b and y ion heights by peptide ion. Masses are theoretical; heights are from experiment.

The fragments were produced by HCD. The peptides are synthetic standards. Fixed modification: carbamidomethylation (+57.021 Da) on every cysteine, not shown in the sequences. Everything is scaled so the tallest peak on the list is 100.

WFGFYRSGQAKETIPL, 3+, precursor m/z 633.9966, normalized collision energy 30
132.102; 3 = y(1) / 229.155; 100 = y(2) / 334.155; 7 = b(2) / 342.239; 2 = y(3) / 391.176; 2 = b(3) / 572.329; 1 = y(5)
600.341; 1 = y(11)++ / 664.830; 1 = b(11)++ / 681.872; 1 = y(12)++ / 755.407; 2 = y(13)++ / 779.875; 4 = b(13)++ / 783.917; 14 = y(14)++
836.418; 3 = b(14)++ / 857.452; 5 = y(15)++ / 944.441; 1 = b(7) / 1129.521; 1 = b(9) / 1200.558; 2 = b(10) / 1328.653; 1 = b(11)

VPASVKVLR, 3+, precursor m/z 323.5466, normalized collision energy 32
175.119; 50 = y(1) / 197.128; 2 = b(2) / 258.187; 8 = y(4)++ / 288.203; 39 = y(2) / 291.684; 2 = b(6)++ / 307.721; 7 = y(5)++
351.237; 23 = y(6)++ / 355.198; 5 = b(4) / 386.756; 23 = y(7)++ / 387.271; 70 = y(3) / 435.282; 13 = y(8)++ / 515.366; 79 = y(4)
614.435; 30 = y(5) / 701.467; 100 = y(6) / 772.504; 87 = y(7)

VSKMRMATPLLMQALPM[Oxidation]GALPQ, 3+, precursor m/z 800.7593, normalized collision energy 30
147.076; 13 = y(1) / 187.108; 1 = b(2) / 244.129; 100 = y(2) / 357.213; 4 = y(3) / 453.238; 1 = b(8)++ / 501.765; 1 = b(9)++
558.307; 2 = b(10)++ / 602.344; 1 = b(5) / 614.849; 3 = b(11)++ / 680.369; 2 = b(12)++ / 729.360; 4 = y(7) / 733.385; 1 = b(6)
744.398; 3 = b(13)++ / 779.917; 6 = b(14)++ / 804.422; 1 = b(7) / 836.459; 4 = b(15)++ / 842.444; 1 = y(8) / 884.985; 1 = b(16)++
905.470; 2 = b(8) / 958.503; 1 = b(17)++ / 987.014; 1 = b(18)++ / 1022.532; 3 = b(19)++ / 1079.074; 2 = b(20)++ / 1115.606; 1 = b(10)
1228.690; 2 = b(11) / 1359.731; 1 = b(12) / 1487.790; 1 = b(13) / 1558.827; 1 = b(14) / 1671.911; 5 = b(15)

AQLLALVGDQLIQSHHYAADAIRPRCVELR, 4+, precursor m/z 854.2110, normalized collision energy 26
175.119; 8 = y(1) / 200.103; 91 = b(2) / 288.203; 21 = y(2) / 313.187; 79 = b(3) / 426.271; 22 = b(4) / 497.308; 29 = b(5)
610.392; 24 = b(6) / 635.364; 26 = y(10)++ / 709.461; 9 = b(7) / 727.036; 4 = y(18)+++ / 764.731; 5 = y(19)+++ / 802.425; 10 = y(20)+++
832.446; 7 = y(6) / 845.112; 11 = y(21)+++ / 845.446; 47 = y(14)++ / 883.454; 19 = y(22)+++ / 902.461; 100 = y(23)+++ / 935.484; 67 = y(24)+++
973.179; 58 = y(25)+++ / 982.505; 5 = y(16)++ / 996.858; 67 = y(26)+++ / 1026.021; 7 = y(17)++ / 1034.552; 34 = y(27)+++ / 1072.247; 22 = y(28)+++

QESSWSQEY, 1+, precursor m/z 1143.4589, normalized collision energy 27
182.081; 26 = y(1) / 258.108; 75 = b(2) / 311.124; 25 = y(2) / 345.140; 100 = b(3) / 432.173; 52 = b(4) / 439.182; 36 = y(3)
526.214; 38 = y(4) / 618.252; 66 = b(5) / 705.284; 59 = b(6) / 712.294; 36 = y(5) / 799.326; 13 = y(6) / 833.342; 26 = b(7)
886.358; 12 = y(7) / 962.385; 33 = b(8) / 1015.400; 2 = y(8)

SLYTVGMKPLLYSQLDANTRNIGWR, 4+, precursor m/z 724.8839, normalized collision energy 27
175.119; 7 = y(1) / 201.123; 43 = b(2) / 361.198; 2 = y(2) / 364.187; 18 = b(3) / 418.220; 2 = y(3) / 465.234; 14 = b(4)
508.773; 2 = y(8)++ / 510.931; 2 = y(13)+++ / 544.291; 25 = y(9)++ / 545.802; 1 = b(10)++ / 564.303; 4 = b(5) / 565.285; 3 = y(14)+++
601.805; 34 = y(10)++ / 602.980; 2 = y(15)+++ / 621.324; 2 = b(6) / 645.347; 1 = y(5) / 658.347; 48 = y(11)++ / 673.025; 10 = y(17)+++
683.876; 2 = b(12)++ / 715.724; 16 = y(18)+++ / 722.376; 39 = y(12)++ / 727.392; 2 = b(13)++ / 752.365; 2 = b(7) / 759.404; 3 = y(19)+++
765.892; 79 = y(13)++ / 778.411; 63 = y(20)+++ / 789.411; 2 = b(21)+++ / 811.434; 45 = y(21)+++ / 845.116; 73 = y(22)+++ / 846.112; 46 = b(23)+++
847.424; 52 = y(14)++ / 880.460; 4 = b(8) / 899.471; 100 = y(23)+++ / 902.495; 2 = y(7) / 903.966; 14 = y(15)++ / 905.476; 3 = b(16)++
960.508; 5 = y(16)++ / 1009.034; 78 = y(17)++ / 1073.082; 5 = y(18)++ / 1087.576; 2 = y(9) / 1090.597; 6 = b(10) / 1138.602; 2 = y(19)++
1167.113; 5 = y(20)++ / 1203.681; 8 = b(11) / 1216.647; 1 = y(21)++

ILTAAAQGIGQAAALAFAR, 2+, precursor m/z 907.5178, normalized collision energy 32
175.119; 13 = y(1) / 227.175; 23 = b(2) / 246.156; 11 = y(2) / 328.223; 14 = b(3) / 393.224; 13 = y(3) / 399.260; 8 = b(4)
464.262; 17 = y(4) / 470.297; 13 = b(5) / 541.334; 9 = b(6) / 577.346; 10 = y(5) / 648.383; 13 = y(6) / 669.393; 5 = b(7)
708.391; 6 = y(15)++ / 719.420; 16 = y(7) / 726.414; 9 = b(8) / 790.457; 22 = y(8) / 839.499; 3 = b(9) / 918.516; 17 = y(9)
975.537; 100 = y(10) / 1088.621; 21 = y(11) / 1145.643; 86 = y(12) / 1273.701; 52 = y(13) / 1344.738; 44 = y(14) / 1415.775; 23 = y(15)
1486.812; 8 = y(16) / 1587.860; 9 = y(17)

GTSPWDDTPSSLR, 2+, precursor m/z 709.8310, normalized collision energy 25
159.076; 1 = b(2) / 175.119; 2 = y(1) / 246.108; 1 = b(3) / 288.203; 1 = y(2) / 343.161; 1 = b(4) / 375.235; 1 = y(3)
462.267; 1 = y(4) / 529.241; 1 = b(5) / 538.754; 2 = y(9)++ / 559.320; 14 = y(5) / 587.280; 100 = y(10)++ / 630.796; 34 = y(11)++
644.267; 2 = b(6) / 660.367; 7 = y(6) / 681.320; 1 = y(12)++ / 759.294; 1 = b(7) / 775.394; 8 = y(7) / 860.342; 2 = b(8)
890.421; 12 = y(8) / 1044.427; 1 = b(10) / 1076.501; 5 = y(9) / 1173.553; 8 = y(10) / 1244.543; 1 = b(12) / 1260.585; 1 = y(11)

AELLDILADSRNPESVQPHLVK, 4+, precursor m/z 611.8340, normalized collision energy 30
147.113; 6 = y(1) / 201.087; 100 = b(2) / 246.181; 4 = y(2) / 297.192; 5 = y(5)++ / 314.171; 54 = b(3) / 359.265; 3 = y(3)
410.756; 2 = y(7)++ / 427.255; 3 = b(4) / 454.272; 3 = y(8)++ / 496.324; 2 = y(4) / 497.607; 7 = y(13)+++ / 535.950; 2 = y(14)+++
542.282; 12 = b(5) / 559.629; 8 = y(15)+++ / 567.319; 11 = y(10)++ / 593.377; 42 = y(5) / 597.323; 21 = y(16)+++ / 599.327; 4 = b(11)++
624.341; 1 = y(11)++ / 635.018; 9 = y(17)+++ / 655.366; 8 = b(6) / 656.349; 5 = b(12)++ / 673.360; 13 = y(18)+++ / 702.391; 4 = y(12)++
704.875; 13 = b(13)++ / 711.055; 9 = y(19)+++ / 721.436; 10 = y(6) / 745.907; 26 = y(13)++ / 748.750; 7 = y(20)+++ / 768.450; 3 = b(7)
803.421; 37 = y(14)++ / 820.504; 5 = y(7) / 838.939; 88 = y(15)++ / 895.481; 66 = y(16)++ / 907.536; 16 = y(8) / 952.023; 11 = y(17)++
1009.537; 33 = y(18)++ / 1066.079; 3 = y(19)++